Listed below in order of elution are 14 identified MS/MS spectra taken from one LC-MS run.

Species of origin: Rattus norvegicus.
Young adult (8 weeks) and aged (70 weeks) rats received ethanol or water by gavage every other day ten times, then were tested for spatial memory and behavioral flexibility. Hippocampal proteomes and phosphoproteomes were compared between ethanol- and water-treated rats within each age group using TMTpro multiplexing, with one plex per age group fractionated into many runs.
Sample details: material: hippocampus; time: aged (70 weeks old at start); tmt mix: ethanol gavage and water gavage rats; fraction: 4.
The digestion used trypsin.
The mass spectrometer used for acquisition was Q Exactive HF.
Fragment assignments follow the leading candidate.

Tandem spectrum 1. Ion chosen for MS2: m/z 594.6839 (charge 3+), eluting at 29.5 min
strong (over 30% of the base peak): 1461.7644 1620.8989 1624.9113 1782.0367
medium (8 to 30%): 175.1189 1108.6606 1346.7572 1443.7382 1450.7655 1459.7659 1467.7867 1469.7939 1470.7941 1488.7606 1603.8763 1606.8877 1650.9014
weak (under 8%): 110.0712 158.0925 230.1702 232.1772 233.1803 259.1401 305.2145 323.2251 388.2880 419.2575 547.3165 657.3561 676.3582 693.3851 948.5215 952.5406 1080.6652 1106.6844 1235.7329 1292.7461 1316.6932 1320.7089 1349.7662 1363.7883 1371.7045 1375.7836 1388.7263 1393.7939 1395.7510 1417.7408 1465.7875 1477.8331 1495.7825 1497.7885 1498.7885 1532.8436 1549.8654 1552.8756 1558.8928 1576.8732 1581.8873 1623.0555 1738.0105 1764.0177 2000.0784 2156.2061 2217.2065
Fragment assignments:
175.12 y1
1106.68 y7
1235.73 y8
1363.79 y9
419.26 b1
547.32 b2
676.36 b3
1108.66 b4
1292.75 b6
1393.79 b7
158.09 y1-17
259.14 y2-17
657.36 y6-17
1346.76 y9-17
1375.78 b7-18
1080.67 a4
1782.04 prec
305.21 whole tag
Possible identities:
#1 (+304.21)-NQEK(+304.21)PSTLTR, probability 0.90

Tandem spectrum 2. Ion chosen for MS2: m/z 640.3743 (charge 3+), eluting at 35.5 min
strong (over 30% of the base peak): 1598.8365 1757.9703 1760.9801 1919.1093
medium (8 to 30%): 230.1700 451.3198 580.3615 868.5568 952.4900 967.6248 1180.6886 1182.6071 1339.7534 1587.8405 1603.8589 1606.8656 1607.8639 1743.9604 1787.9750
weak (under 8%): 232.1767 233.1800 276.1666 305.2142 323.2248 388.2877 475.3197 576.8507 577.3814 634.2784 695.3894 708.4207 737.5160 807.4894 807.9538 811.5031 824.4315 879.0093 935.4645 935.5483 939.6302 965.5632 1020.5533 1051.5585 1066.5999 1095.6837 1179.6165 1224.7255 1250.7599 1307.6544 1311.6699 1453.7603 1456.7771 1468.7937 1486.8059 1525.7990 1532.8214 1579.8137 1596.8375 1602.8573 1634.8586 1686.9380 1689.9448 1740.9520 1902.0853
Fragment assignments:
451.32 y1
580.36 y2
695.39 y3
824.43 y4
952.49 y5
1051.56 y6
1182.61 y7
737.52 b1
868.56 b2
967.62 b3
1095.68 b4
1224.73 b5
1339.75 b6
1468.79 b7
935.46 y5-17
939.63 a3
1919.11 prec
305.21 whole tag
Possible identities:
#1 (+304.21)-K(+304.21)MVQEDEK(+304.21), probability 0.99

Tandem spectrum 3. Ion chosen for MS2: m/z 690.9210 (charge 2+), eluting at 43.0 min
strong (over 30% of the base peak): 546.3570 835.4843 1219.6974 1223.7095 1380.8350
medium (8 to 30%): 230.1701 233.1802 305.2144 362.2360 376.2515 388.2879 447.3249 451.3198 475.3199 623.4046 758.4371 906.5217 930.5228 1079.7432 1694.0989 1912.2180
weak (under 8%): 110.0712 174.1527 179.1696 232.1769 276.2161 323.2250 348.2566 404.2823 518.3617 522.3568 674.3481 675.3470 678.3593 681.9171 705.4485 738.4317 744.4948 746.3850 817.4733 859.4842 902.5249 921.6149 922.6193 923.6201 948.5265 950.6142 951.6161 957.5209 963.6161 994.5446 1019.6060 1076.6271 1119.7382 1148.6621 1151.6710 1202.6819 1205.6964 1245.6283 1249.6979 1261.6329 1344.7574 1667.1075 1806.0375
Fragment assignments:
451.32 y1
522.36 y2
623.40 y3
738.43 y4
835.48 y5
906.52 y6
1019.61 y7
362.24 b1
475.32 b2
546.36 b3
758.44 b5
859.48 b6
930.52 b7
817.47 y5-18
447.32 a2
518.36 a3
902.52 a7
681.92 prec-18^2+
1380.84 prec
305.21 whole tag
Possible identities:
#1 (+304.21)-GLAPDTAK(+304.21), probability 0.99

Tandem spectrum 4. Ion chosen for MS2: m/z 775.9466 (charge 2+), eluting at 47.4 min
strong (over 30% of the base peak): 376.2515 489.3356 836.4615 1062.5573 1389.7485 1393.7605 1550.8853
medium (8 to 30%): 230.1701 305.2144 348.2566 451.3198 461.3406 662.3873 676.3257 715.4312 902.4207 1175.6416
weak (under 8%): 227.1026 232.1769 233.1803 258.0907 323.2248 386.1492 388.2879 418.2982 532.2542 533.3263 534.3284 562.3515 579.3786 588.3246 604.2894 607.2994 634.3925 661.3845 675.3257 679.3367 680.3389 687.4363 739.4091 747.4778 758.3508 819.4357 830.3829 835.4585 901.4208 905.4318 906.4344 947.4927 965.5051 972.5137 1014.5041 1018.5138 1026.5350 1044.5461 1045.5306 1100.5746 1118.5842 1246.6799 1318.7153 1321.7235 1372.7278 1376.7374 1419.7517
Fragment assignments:
451.32 y1
579.38 y2
739.41 y3
836.46 y4
965.51 y5
1062.56 y6
1175.64 y7
588.32 y7^2+
376.25 b1
489.34 b2
715.43 b4
972.51 b6
1100.57 b7
562.35 y2-17
819.44 y4-17
947.49 y5-18
1044.55 y6-18
1045.53 y6-17
348.26 a1
461.34 a2
687.44 a4
1550.89 prec
227.10 internal-PE
258.09 internal-PC(+57.02)
386.15 internal-PC(+57.02)Q
305.21 whole tag
Possible identities:
#1 (+304.21)-ALPEPC(+57.02)QK(+304.21), probability 0.99

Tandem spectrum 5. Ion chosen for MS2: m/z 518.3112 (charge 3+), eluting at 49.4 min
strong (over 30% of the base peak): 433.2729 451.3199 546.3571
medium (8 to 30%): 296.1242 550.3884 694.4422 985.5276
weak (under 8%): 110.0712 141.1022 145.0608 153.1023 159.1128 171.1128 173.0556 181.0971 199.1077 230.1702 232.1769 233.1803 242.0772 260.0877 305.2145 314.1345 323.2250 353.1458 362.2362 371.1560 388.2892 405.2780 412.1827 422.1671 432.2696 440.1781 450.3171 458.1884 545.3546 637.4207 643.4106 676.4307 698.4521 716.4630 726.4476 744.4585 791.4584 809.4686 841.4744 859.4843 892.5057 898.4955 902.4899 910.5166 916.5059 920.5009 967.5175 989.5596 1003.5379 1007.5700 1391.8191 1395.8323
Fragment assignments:
451.32 y1
550.39 y2
637.42 y3
694.44 y4
809.47 y5
910.52 y6
1007.57 y7
362.24 b1
433.27 b2
546.36 b3
643.41 b4
744.46 b5
859.48 b6
916.51 b7
1003.54 b8
676.43 y4-18
791.46 y5-18
892.51 y6-18
989.56 y7-18
726.45 b5-18
841.47 b6-18
898.50 b7-18
985.53 b8-18
405.28 a2
716.46 a5
145.06 internal-GS
171.11 internal-PT-28
173.06 internal-DG
181.10 internal-PT-18
199.11 internal-PT
242.08 internal-DGS-18
260.09 internal-DGS
296.12 internal-PTD-18
314.13 internal-PTD
371.16 internal-PTDG
458.19 internal-PTDGS
305.21 whole tag
Possible identities:
#1 (+304.21)-GALPTDGSVK(+304.21), probability 0.99

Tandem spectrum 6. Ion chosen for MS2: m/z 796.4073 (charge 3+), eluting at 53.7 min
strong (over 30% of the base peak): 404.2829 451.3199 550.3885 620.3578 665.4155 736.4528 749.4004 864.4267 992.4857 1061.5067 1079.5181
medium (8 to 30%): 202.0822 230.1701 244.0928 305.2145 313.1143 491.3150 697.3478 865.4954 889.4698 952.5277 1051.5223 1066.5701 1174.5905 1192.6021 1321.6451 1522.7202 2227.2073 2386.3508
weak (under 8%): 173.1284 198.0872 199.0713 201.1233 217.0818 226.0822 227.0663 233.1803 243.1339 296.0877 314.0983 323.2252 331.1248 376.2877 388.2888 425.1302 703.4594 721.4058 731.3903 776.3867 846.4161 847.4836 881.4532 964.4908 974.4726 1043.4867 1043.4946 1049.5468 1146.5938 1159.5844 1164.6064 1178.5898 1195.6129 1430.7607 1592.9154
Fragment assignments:
451.32 y1
550.39 y2
665.42 y3
736.45 y4
865.50 y5
952.53 y6
1066.57 y7
1195.61 y8
404.28 b1
491.32 b2
620.36 b3
749.40 b4
864.43 b5
992.49 b6
1079.52 b7
1192.60 b8
1321.65 b9
1522.72 b11
847.48 y5-18
1049.55 y7-17
1178.59 y8-17
731.39 b4-18
846.42 b5-18
974.47 b6-18
1061.51 b7-18
1174.59 b8-18
376.29 a1
721.41 a4
964.49 a6
1051.52 a7
1164.61 a8
173.13 internal-SL-28
199.07 internal-SE-18
201.12 internal-SL
202.08 internal-NS
217.08 internal-SE
243.13 internal-LE
244.09 internal-DQ
313.11 internal-DQS-18
331.12 internal-DQS
305.21 whole tag
Possible identities:
#1 (+304.21)-VSEEDQSLENSEADVK(+304.21), probability 0.99

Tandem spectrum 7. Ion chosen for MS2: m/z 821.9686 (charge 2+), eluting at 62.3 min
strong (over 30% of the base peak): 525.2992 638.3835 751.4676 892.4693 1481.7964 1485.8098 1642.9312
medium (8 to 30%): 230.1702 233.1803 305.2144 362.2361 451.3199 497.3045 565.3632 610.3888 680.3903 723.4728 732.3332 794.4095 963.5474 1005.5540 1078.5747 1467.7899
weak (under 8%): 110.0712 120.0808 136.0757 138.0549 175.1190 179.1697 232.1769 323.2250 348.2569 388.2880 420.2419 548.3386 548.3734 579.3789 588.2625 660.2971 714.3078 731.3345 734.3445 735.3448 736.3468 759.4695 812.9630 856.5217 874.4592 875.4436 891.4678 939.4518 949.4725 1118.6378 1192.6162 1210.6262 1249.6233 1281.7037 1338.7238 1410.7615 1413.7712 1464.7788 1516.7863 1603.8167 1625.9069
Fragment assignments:
451.32 y1
565.36 y2
680.39 y3
892.47 y5
1005.55 y6
1118.64 y7
1281.70 y8
362.24 b1
525.30 b2
638.38 b3
751.47 b4
963.55 b6
1078.57 b7
1192.62 b8
548.34 y2-17
874.46 y5-18
875.44 y5-17
497.30 a2
610.39 a3
723.47 a4
812.96 prec-18^2+
1642.93 prec
136.08 Y immonium
305.21 whole tag
Possible identities:
#1 (+304.21)-GYLLPDDNK(+304.21), probability 0.99

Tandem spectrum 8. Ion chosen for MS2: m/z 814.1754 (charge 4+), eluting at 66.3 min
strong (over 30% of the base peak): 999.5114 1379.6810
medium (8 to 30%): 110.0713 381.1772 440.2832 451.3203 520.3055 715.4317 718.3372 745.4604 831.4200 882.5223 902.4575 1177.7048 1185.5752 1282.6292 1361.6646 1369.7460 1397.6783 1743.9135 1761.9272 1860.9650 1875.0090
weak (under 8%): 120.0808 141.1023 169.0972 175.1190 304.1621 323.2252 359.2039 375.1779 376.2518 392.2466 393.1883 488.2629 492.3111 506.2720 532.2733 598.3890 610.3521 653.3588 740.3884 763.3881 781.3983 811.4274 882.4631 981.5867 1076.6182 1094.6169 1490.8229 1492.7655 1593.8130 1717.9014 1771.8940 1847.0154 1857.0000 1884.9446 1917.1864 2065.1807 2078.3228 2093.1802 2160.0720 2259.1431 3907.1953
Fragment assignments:
175.12 y1
304.16 y2
532.27 y4
718.34 y6
831.42 y7
902.46 y8
999.51 y9
1185.58 y11
1282.63 y12
1379.68 y13
1492.77 y14
1593.81 y15
1884.94 y18
2160.07 y21
2259.14 y22
1094.62 b8
1369.75 b11
1761.93 b15
1875.01 b16
1361.66 y13-18
1743.91 b15-18
1857.00 b16-18
1847.02 a16
141.10 internal-AP-28
169.10 internal-AP
381.18 internal-PPGE
393.19 internal-PGHT
506.27 internal-PGHTL
110.07 H immonium
120.08 F immonium
Possible identities:
#1 (+304.21)-LSGQYAAVFGAPGHTLPPGEPALGEVEER, probability 0.99

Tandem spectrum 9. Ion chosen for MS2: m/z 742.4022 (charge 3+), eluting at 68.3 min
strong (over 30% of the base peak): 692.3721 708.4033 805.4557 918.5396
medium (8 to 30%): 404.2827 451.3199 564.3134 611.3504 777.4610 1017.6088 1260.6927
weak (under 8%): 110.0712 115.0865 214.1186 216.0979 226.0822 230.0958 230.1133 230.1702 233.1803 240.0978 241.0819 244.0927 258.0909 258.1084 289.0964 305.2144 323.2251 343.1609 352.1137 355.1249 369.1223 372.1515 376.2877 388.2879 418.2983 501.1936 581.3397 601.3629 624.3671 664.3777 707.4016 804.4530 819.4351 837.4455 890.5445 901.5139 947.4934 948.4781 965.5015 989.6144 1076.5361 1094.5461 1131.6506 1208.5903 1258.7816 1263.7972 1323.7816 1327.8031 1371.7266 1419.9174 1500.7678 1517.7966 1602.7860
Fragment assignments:
451.32 y1
611.35 y2
708.40 y3
837.45 y4
965.50 y5
1094.55 y6
1208.59 y7
404.28 b1
564.31 b2
692.37 b3
805.46 b4
918.54 b5
1017.61 b6
1131.65 b7
1260.69 b8
1517.80 b10
819.44 y4-18
947.49 y5-18
948.48 y5-17
1076.54 y6-18
901.51 b5-17
1371.73 b9-17
1500.77 b10-17
376.29 a1
664.38 a3
777.46 a4
890.54 a5
989.61 a6
214.12 internal-VN
216.10 internal-NE-28
226.08 internal-NE-18
230.10 internal-PC(+57.02)-28
230.11 internal-EQ-28
240.10 internal-EQ-18
244.09 internal-NE
258.09 internal-PC(+57.02)
258.11 internal-EQ
289.10 internal-C(+57.02)Q
343.16 internal-VNE
372.15 internal-NEQ
501.19 internal-NEQE
305.21 whole tag
Possible identities:
#1 (+304.21)-VC(+57.02)QLLVNEQEPC(+57.02)K(+304.21), probability 0.99

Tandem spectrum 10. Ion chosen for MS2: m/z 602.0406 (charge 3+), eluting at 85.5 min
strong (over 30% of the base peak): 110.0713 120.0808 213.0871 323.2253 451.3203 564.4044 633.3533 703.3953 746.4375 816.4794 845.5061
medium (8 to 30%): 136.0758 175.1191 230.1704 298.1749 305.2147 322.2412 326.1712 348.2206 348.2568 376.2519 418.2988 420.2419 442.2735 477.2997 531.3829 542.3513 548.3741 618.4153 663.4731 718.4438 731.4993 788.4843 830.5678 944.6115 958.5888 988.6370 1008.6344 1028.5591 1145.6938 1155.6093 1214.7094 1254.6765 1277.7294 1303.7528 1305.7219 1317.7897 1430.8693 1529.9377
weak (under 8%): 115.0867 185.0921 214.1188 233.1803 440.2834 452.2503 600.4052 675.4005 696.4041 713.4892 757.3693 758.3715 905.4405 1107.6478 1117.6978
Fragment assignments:
451.32 y1
564.40 y2
663.47 y3
988.64 y6
376.25 b1
477.30 b2
703.40 b4
816.48 b5
1028.56 b7
348.26 a1
675.40 a4
788.48 a5
326.17 internal-IPD
305.21 whole tag
Possible identities:
#1 (+304.21)-ATPEIPDIVLK(+304.21), probability 0.99

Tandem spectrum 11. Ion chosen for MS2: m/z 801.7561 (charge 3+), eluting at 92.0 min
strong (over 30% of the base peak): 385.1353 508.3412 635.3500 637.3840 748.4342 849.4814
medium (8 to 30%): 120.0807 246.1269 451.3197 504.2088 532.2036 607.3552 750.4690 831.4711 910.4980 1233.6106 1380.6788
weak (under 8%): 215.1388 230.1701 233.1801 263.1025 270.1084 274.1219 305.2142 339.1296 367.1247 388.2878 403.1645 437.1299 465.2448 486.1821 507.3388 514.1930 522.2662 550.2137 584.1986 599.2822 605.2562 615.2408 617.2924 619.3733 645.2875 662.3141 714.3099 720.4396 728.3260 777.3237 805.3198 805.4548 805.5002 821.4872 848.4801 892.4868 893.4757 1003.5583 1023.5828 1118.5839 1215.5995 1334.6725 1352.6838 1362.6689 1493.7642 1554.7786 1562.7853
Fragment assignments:
451.32 y1
508.34 y2
637.38 y3
750.47 y4
910.50 y5
1023.58 y6
1554.78 y11
465.24 b1
522.27 b2
635.35 b3
748.43 b4
849.48 b5
1003.56 b7
1118.58 b8
1233.61 b9
1380.68 b10
1493.76 b11
619.37 y3-18
892.49 y5-18
893.48 y5-17
831.47 b5-18
1215.60 b9-18
1362.67 b10-18
607.36 a3
720.44 a4
821.49 a5
1352.68 a10
215.14 internal-LT
246.13 internal-LC(+57.02)-28
263.10 internal-DF
270.11 internal-PGD
274.12 internal-LC(+57.02)
385.14 internal-PGDD
403.16 internal-C(+57.02)LE
532.20 internal-PGDDF
645.29 internal-PGDDFL
120.08 F immonium
305.21 whole tag
Possible identities:
#1 (+304.21)-C(+57.02)GILTPGDDFLC(+57.02)LEGK(+304.21), probability 0.99

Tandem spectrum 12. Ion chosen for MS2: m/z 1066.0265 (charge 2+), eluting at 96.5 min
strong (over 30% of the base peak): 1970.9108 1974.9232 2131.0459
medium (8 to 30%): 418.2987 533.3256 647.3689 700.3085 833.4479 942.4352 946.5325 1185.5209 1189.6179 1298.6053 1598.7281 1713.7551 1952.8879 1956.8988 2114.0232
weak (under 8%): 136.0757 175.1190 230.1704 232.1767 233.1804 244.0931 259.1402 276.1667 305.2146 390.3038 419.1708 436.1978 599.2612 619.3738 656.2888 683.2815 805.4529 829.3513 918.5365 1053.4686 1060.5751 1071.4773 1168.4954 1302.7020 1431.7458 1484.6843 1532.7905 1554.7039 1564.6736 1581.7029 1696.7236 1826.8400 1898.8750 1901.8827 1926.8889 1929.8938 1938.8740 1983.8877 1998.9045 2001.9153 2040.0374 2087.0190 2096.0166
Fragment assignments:
175.12 y1
276.17 y2
436.20 y3
599.26 y4
700.31 y5
829.35 y6
942.44 y7
1071.48 y8
1185.52 y9
1298.61 y10
1484.68 y11
1598.73 y12
1713.76 y13
418.30 b1
533.33 b2
647.37 b3
833.45 b4
946.53 b5
1060.58 b6
1189.62 b7
1302.70 b8
1431.75 b9
1532.79 b10
259.14 y2-17
419.17 y3-17
683.28 y5-17
1053.47 y8-18
1168.50 y9-17
1581.70 y12-17
1696.72 y13-17
390.30 a1
619.37 a3
805.45 a4
918.54 a5
2131.05 prec
244.09 internal-NE
136.08 Y immonium
305.21 whole tag
Possible identities:
#1 (+304.21)-LDNWLNELETYC(+57.02)TR, probability 0.99

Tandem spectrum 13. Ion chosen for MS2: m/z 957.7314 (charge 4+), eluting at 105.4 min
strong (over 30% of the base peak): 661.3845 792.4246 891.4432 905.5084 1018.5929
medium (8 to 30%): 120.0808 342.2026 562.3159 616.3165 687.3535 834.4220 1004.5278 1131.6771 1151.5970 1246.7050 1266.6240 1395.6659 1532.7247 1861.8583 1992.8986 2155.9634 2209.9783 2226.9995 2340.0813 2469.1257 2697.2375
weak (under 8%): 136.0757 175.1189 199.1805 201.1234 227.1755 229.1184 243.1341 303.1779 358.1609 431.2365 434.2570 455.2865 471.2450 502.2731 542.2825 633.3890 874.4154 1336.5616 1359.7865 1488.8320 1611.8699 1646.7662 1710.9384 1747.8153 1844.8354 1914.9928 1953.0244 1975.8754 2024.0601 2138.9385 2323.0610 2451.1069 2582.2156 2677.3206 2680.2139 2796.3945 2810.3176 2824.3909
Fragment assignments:
175.12 y1
303.18 y2
431.24 y3
502.27 y4
616.32 y5
687.35 y6
834.42 y7
891.44 y8
1004.53 y9
1151.60 y10
1266.62 y11
1395.67 y12
1532.72 y13
1646.77 y14
1747.82 y15
874.42 y15^2+
1861.86 y16
1992.90 y17
2155.96 y18
2227.00 y19
2340.08 y20
2469.13 y21
2582.22 y22
2697.24 y23
2810.32 y24
434.26 b1
562.32 b2
661.38 b3
792.42 b4
905.51 b5
1018.59 b6
1131.68 b7
1246.71 b8
1359.79 b9
1488.83 b10
2677.32 b20
2824.39 b21
1844.84 y16-17
1975.88 y17-17
2138.94 y18-17
2209.98 y19-17
2323.06 y20-17
2451.11 y21-18
2680.21 y23-17
633.39 a3
2796.39 a21
199.18 internal-LL-28
201.12 internal-ID-28
227.18 internal-LL
229.12 internal-ID
243.13 internal-IE
342.20 internal-LID
358.16 internal-DIE
455.29 internal-LLID
471.25 internal-IDIE
120.08 F immonium
136.08 Y immonium
Possible identities:
#1 (+304.21)-EQVMLLIDIELAYMNTNHEDFIGFANAQQR, probability 0.99

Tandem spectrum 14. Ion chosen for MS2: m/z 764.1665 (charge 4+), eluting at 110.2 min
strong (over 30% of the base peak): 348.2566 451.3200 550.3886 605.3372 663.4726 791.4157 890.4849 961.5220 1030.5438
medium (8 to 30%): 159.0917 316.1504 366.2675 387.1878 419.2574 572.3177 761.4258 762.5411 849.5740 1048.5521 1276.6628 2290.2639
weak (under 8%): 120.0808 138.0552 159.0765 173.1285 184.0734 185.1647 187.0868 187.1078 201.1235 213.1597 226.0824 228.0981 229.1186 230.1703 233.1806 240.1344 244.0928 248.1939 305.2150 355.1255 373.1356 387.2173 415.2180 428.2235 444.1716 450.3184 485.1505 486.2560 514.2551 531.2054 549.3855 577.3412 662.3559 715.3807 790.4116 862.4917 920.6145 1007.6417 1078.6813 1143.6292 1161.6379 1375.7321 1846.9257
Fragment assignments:
451.32 y1
550.39 y2
663.47 y3
762.54 y4
849.57 y5
920.61 y6
1007.64 y7
1078.68 y8
419.26 b1
605.34 b2
791.42 b3
890.48 b4
961.52 b5
1048.55 b6
1161.64 b7
1276.66 b8
1375.73 b9
1846.93 b13
1030.54 b6-18
1143.63 b7-18
577.34 a2
862.49 a4
159.08 internal-AS
173.13 internal-SI-28
185.16 internal-VI-28
187.11 internal-SV
201.12 internal-SI
213.16 internal-VI
226.08 internal-EN-18
229.12 internal-ID
244.09 internal-EN
316.15 internal-SID
355.13 internal-ENE-18
373.14 internal-ENE
387.19 internal-ASID
415.22 internal-SIDV
444.17 internal-NEEA
159.09 W immonium
305.22 whole tag
Possible identities:
#1 (+304.21)-NWWVASIDVVENEEASASVIVK(+304.21), probability 0.99